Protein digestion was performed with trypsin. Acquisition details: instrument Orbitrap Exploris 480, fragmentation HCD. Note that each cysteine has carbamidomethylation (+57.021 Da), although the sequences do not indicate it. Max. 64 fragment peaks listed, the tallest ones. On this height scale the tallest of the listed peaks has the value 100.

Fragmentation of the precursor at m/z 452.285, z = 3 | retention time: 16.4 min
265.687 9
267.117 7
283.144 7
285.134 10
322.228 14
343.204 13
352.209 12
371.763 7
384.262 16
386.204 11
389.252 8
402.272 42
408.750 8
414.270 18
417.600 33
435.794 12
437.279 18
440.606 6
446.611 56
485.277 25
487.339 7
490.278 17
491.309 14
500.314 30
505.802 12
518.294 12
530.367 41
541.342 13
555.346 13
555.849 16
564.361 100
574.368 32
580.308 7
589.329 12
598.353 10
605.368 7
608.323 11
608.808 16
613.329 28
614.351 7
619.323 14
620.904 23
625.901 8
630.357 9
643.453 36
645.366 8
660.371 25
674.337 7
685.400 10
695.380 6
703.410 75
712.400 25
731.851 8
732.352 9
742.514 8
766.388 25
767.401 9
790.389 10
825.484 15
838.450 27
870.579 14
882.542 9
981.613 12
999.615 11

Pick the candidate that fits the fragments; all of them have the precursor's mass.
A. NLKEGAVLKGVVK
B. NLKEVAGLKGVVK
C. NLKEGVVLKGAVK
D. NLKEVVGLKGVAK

Answer A: NLKEGAVLKGVVK. Matching b and y ions: 18 for A, 16 for B, 10 for C and 9 for D.

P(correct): 99%
Ion assignments: y5^2+ 265.687 | y6^2+ 322.228 | y7^2+ 371.763 | y4-H2O 384.262 | internal KEGA 386.204 | y4 402.272 | y12^3+ 414.270 | y9^2+ 435.794 | prec-NH3^3+ 446.611 | b4 485.277 | y10-H2O^2+ 491.309 | y10^2+ 500.314 | b10^2+ 505.802 | y5 530.367 | y11-NH3^2+ 555.849 | y11^2+ 564.361 | b6 613.329 | y12^2+ 620.904 | y6 643.453 | b7-NH3 695.380 | b7 712.400 | y7 742.514 | b8 825.484 | y9 870.579 | y10-H2O 981.613 | y10 999.615
Looks chimeric with: ELAAEITR, 2+, precursor 451.75. Ions: y3 389.252 | y4 518.294 | y5 589.329 | y6 660.371